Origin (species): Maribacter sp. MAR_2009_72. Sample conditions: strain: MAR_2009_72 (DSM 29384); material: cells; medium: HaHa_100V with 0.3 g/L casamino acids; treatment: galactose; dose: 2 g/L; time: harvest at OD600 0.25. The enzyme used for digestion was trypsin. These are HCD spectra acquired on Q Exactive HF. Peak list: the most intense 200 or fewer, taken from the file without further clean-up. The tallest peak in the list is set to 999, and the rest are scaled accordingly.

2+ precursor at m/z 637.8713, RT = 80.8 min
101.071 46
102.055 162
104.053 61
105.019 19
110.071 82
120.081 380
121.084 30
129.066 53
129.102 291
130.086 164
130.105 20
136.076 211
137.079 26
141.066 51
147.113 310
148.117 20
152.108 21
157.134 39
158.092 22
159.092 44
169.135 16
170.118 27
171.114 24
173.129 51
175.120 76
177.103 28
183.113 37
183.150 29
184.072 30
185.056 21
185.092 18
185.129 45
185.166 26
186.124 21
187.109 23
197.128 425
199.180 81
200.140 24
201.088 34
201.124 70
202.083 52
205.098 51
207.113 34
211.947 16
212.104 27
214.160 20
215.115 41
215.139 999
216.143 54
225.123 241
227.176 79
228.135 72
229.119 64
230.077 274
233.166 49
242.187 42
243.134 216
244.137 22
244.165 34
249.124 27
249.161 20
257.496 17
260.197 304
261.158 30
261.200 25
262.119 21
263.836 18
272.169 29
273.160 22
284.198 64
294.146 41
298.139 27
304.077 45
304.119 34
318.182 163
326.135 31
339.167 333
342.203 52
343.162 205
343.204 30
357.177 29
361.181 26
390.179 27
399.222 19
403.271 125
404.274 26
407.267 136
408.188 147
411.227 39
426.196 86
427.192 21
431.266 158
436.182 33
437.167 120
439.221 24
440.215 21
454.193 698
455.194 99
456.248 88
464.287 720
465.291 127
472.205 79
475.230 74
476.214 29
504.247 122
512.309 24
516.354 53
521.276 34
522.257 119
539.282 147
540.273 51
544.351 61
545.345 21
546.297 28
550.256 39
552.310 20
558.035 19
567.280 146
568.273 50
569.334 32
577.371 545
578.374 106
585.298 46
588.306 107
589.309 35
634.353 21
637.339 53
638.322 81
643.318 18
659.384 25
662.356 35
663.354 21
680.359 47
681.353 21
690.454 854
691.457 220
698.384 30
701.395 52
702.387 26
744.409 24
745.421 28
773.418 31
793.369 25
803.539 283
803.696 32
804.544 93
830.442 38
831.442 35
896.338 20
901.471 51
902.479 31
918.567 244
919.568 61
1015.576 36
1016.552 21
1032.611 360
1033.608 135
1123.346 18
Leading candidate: ELNDILIGFLK - firm
PTMs: none | Formula: C60H99N13O17 | Calculated monoisotopic mass: 1273.7282 Da | Share of listed intensity explained: 69% | Measured neutral mass: 1273.728 Da
Fragment assignments: 147.113 is y1, 260.197 is y2, 407.267 is y3, 464.287 is y4, 577.371 is y5, 690.454 is y6, 803.539 is y7, 918.567 is y8, 1032.611 is y9, 243.134 is b2, 357.177 is b3, 472.205 is b4, 129.102 is y1-H2O, 130.086 is y1-NH3, 242.187 is y2-H2O, 1015.576 is y9-NH3, 225.123 is b2-H2O, 339.167 is b3-H2O, 454.193 is b4-H2O, 567.280 is b5-H2O, 680.359 is b6-H2O, 102.055 is a1, 215.139 is a2, 171.114 is int. IG, 177.103 is int. GF-CO, 199.180 is int. IL-CO, 200.140 is int. LN-CO, 201.124 is int. DI-CO, 202.083 is int. ND-CO, 205.098 is int. GF, 227.176 is int. IL, 228.135 is int. LN, 229.119 is int. DI, 230.077 is int. ND, 233.166 is int. FL-CO, 261.158 is int. FL, 284.198 is int. LIG, 318.182 is int. IGF, 342.203 is int. DIL, 343.162 is int. LND, 431.266 is int. LIGF, 456.248 is int. LNDI, 120.081 is F immonium, 121.084 is F immonium isotope, 130.105 is y1-H2O isotope, 148.117 is y1 isotope, 216.143 is a2 isotope, 244.137 is b2 isotope, 261.200 is y2 isotope, 455.194 is b4-H2O isotope, 465.291 is y4 isotope, 578.374 is y5 isotope, 691.457 is y6 isotope, 804.544 is y7 isotope, 919.568 is y8 isotope, 1033.608 is y9 isotope